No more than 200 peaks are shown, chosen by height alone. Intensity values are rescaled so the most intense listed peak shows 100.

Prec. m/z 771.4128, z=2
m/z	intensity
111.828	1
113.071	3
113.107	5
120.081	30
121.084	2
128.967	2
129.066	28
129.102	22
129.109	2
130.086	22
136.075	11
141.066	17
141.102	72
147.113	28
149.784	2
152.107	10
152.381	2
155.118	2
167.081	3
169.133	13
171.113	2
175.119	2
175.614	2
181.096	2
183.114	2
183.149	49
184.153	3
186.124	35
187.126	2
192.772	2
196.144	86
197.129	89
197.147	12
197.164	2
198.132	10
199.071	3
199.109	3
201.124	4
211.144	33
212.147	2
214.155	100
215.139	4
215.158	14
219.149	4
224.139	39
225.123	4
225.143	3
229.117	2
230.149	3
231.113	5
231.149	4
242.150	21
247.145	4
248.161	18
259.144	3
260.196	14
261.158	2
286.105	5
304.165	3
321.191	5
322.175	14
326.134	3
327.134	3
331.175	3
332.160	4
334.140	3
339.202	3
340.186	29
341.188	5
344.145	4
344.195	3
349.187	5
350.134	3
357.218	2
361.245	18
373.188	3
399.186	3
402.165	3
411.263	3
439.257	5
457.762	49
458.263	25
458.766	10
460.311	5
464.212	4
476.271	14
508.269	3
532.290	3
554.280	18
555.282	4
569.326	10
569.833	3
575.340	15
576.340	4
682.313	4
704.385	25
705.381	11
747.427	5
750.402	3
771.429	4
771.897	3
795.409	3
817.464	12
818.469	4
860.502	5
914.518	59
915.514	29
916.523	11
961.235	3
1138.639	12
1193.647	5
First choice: K[Carbamidomethyl]YDAFLASESLIK, 0.45 / [Carbamidomethyl]-KYDAFLASESLIK, 0.25
Same sequence; the site is what is uncertain.
Matched peaks, taking the likeliest candidate: 147.11 is y1 | 260.20 is y2 | 460.31 is y4 | 747.43 is y7 | 860.50 is y8 | 1193.65 is y11 | 349.19 is b2 | 464.21 is b3 | 682.31 is b5 | 795.41 is b6 | 129.10 is y1-H2O | 130.09 is y1-NH3 | 331.18 is b2-H2O | 332.16 is b2-NH3 | 321.19 is a2 | 120.08 is imm(F) | 136.08 is imm(Y) | 121.08 is imm(F) isotope

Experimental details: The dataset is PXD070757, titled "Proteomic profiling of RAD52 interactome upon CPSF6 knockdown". Species of origin: Homo sapiens. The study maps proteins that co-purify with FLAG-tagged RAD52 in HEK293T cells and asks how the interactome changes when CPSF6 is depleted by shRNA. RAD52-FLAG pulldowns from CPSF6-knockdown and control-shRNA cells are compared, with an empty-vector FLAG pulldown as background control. Recorded for this sample: strain: HEK293T; material: cells; treatment: RAD52-FLAG bait; extract: anti-FLAG immunoprecipitation. The digesting enzyme was trypsin. Precursors were fragmented using HCD; instrument: Q Exactive.